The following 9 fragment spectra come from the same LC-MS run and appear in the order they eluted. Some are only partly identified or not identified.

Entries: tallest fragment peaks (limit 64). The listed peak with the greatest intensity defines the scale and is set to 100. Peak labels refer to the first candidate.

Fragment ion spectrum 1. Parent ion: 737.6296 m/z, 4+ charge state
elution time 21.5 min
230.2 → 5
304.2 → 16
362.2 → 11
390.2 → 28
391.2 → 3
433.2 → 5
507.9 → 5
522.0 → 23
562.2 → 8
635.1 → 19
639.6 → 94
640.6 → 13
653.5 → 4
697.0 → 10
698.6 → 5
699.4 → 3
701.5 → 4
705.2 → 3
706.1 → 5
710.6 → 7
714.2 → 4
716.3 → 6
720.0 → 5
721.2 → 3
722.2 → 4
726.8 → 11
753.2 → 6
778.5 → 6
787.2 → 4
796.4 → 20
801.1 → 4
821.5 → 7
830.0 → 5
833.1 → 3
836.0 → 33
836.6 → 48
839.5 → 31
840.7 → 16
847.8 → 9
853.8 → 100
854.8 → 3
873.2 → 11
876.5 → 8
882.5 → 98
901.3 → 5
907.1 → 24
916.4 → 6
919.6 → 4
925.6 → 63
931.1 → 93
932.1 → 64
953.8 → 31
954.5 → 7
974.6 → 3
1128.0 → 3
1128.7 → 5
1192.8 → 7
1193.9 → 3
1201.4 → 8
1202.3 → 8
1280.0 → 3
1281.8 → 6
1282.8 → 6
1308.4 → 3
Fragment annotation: {"304.2": "y2", "362.2": "a1", "390.2": "b1", "391.2": "b1+i", "433.2": "y3", "522.0": "b5^2", "562.2": "y4", "635.1": "b7^2", "639.6": "y8^2", "697.0": "y9^2", "714.2": "b9^2", "778.5": "b10^2", "796.4": "b15^3", "836.0": "b11^2", "839.5": "b16^3", "847.8": "y18-H2O^3 or y18-NH3^3", "853.8": "y18^3", "882.5": "b17^3", "925.6": "b18^3", "953.8": "y14^2"}
Top candidate: (tmt)-C(cam)PPTK(tmt)PEGTEDTK(tmt)QEEEER (confident)
Mods: a TMT 6/10/11-plex tag on the N-terminus, carbamidomethylation on C1, a TMT 6/10/11-plex tag on K5 and a TMT 6/10/11-plex tag on K13; Molecular formula: C115[13C]12H206N29[15N]3O45S; Share of listed intensity explained: 57%; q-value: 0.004; Source protein: Scm-like with four MBT domains protein 2 (SFMBT2, Q5VUG0); Position in protein: 796-814

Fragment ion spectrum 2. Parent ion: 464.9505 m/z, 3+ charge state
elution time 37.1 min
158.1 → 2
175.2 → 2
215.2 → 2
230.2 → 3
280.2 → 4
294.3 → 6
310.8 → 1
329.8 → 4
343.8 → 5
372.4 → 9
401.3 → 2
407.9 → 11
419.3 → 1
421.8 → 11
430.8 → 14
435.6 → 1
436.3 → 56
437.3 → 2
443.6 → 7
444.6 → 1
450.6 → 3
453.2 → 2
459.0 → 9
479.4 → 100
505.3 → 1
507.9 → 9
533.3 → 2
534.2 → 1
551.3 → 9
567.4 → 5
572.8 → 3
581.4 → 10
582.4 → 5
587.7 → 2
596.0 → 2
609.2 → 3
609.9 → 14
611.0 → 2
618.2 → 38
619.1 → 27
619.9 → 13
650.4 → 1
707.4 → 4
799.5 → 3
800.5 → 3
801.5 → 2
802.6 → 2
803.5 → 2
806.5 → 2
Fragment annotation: no assignments
Top candidate: none found

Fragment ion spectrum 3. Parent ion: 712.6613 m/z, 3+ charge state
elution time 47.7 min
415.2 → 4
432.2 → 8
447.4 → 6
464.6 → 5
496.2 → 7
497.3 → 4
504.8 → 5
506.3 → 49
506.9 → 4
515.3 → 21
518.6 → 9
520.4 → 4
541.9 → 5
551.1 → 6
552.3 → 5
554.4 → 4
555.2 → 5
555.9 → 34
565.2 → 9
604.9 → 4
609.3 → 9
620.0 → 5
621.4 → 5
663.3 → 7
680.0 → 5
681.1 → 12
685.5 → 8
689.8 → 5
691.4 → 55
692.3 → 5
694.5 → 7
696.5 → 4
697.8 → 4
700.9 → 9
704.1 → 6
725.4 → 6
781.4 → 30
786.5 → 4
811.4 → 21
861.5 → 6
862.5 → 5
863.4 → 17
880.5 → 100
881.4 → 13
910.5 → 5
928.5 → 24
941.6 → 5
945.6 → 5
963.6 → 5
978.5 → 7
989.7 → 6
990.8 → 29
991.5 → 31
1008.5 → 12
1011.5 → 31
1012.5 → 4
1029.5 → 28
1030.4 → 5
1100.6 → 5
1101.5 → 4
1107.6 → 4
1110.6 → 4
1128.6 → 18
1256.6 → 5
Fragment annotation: no assignments
Top candidate: no reliable match

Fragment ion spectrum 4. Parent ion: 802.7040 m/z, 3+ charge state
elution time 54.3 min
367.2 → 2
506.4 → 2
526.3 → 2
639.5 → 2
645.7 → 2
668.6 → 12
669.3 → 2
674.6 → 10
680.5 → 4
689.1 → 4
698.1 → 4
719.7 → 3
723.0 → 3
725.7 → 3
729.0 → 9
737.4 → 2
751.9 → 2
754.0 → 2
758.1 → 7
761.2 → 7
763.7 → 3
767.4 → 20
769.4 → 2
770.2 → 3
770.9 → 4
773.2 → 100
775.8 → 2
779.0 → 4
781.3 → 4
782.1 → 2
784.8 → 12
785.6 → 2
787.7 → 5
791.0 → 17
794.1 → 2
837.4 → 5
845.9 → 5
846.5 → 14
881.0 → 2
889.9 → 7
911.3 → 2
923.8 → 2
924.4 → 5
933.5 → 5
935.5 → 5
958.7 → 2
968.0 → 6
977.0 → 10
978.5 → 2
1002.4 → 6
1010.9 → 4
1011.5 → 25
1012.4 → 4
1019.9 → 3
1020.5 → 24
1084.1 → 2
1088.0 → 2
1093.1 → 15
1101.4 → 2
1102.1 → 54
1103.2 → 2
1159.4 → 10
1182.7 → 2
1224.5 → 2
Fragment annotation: no assignments
Top candidate: unknown

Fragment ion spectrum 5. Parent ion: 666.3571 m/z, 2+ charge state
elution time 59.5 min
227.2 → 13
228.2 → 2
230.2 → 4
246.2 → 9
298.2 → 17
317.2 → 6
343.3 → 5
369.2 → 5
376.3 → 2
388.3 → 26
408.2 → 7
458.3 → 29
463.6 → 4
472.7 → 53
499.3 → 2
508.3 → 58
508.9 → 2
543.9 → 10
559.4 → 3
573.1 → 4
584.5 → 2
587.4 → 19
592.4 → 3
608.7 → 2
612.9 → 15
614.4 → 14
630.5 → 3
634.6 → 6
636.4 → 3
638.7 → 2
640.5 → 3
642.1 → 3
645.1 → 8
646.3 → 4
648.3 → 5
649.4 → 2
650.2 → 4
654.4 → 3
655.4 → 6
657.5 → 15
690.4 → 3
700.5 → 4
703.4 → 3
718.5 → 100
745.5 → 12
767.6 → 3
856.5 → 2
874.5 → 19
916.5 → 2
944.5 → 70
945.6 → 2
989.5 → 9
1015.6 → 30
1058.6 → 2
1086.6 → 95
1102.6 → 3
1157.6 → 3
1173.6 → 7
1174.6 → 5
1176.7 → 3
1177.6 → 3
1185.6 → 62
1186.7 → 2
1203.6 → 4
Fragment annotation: no assignments
Top candidate: not identified

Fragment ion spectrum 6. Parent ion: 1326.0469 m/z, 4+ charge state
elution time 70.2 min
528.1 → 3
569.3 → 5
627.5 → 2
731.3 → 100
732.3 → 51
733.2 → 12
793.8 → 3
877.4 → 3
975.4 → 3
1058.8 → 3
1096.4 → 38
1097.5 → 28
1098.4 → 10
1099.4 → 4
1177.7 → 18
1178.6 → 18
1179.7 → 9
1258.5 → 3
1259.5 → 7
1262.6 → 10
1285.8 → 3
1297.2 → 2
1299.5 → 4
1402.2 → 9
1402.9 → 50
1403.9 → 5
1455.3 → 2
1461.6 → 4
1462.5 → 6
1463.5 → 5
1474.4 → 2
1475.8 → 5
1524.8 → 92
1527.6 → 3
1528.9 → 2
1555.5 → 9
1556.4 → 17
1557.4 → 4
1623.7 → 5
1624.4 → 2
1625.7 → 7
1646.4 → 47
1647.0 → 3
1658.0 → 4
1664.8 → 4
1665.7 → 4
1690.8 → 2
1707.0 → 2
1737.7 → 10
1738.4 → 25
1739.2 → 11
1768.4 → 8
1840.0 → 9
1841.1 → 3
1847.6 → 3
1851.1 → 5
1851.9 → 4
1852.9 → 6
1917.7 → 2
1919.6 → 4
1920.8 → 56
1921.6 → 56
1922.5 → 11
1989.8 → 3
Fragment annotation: no assignments
Top candidate: none found

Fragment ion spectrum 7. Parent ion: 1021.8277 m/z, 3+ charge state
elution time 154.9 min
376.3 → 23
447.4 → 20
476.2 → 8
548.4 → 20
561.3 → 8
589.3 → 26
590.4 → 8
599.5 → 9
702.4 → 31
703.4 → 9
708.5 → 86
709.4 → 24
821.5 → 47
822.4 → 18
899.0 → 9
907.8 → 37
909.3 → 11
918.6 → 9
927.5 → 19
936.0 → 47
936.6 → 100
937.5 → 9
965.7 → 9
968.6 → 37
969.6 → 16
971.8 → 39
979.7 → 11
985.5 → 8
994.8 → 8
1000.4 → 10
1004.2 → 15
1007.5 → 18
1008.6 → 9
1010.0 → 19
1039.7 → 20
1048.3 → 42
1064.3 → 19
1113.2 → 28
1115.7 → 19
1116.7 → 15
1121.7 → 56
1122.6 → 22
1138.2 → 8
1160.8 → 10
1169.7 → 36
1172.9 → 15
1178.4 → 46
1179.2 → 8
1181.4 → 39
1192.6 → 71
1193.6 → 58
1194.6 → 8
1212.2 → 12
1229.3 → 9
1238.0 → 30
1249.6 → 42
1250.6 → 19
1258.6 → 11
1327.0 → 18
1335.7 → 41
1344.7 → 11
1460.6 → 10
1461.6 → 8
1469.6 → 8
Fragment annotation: no assignments
Top candidate: no peptide assigned

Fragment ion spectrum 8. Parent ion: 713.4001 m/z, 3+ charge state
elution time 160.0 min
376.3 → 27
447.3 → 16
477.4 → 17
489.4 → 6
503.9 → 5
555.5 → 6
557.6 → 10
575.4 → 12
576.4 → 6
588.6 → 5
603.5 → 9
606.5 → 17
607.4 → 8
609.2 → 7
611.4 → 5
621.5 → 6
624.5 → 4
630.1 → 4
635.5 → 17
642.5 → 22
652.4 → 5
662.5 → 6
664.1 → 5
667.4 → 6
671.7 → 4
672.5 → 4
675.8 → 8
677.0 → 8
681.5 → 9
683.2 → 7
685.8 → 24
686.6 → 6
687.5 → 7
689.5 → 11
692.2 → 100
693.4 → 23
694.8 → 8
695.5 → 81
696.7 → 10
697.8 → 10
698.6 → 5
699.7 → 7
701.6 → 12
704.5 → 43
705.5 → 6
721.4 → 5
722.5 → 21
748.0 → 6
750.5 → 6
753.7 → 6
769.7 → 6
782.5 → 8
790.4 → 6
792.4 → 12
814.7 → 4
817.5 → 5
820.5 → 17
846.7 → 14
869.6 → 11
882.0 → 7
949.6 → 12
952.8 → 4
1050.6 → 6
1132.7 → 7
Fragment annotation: {"376.3": "y1", "447.3": "y2", "503.9": "y6^2", "575.4": "y3", "603.5": "y13^3", "635.5": "b9^2", "704.5": "b4", "722.5": "y4", "846.7": "b12^2", "869.6": "y5", "1132.7": "b8"}
Top candidate: (tmt)-TLIFPPSM(ox)HFFQAK(tmt) (probable)
Mods: a TMT 6/10/11-plex tag on the N-terminus, oxidation on M8 and a TMT 6/10/11-plex tag on K14; Molecular formula: C97[13C]8H158N20[15N]2O23S; Share of listed intensity explained: 23%; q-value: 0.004; Source protein: Adenosine deaminase 2 (ADA2, Q9NZK5); Position in protein: 77-90

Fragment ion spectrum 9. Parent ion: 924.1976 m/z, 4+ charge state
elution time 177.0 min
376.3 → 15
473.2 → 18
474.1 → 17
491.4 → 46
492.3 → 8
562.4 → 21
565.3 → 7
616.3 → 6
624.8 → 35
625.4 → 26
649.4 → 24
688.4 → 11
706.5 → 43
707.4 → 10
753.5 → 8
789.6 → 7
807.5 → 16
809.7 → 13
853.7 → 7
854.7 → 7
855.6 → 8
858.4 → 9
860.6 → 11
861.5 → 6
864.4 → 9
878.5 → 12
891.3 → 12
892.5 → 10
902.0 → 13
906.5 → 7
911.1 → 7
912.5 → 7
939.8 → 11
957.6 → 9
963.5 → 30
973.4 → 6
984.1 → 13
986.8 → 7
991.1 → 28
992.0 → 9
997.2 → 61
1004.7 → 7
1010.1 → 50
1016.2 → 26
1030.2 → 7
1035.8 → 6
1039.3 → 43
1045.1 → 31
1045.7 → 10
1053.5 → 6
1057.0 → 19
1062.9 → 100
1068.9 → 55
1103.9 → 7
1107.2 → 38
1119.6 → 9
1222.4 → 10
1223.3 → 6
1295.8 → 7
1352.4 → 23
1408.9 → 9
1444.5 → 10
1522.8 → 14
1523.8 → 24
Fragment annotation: no assignments
Top candidate: no confident match

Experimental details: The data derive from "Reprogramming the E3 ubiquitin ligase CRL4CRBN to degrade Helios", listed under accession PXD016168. The analysed material came from Homo sapiens. Sample conditions: run type: fraction series; strain: Jurkat; material: cells; health: T-cell acute lymphoblastic leukemia cell line; time: 4 hours; tmt channels: vehicle (DMSO) x3, ALV1 1 µM, ALV2 1 µM; fraction: 8. The digest was prepared with trypsin. The instrument in this experiment was Orbitrap Fusion Lumos; ions were fragmented by CID. Fragment tolerance: 0.5 m/z.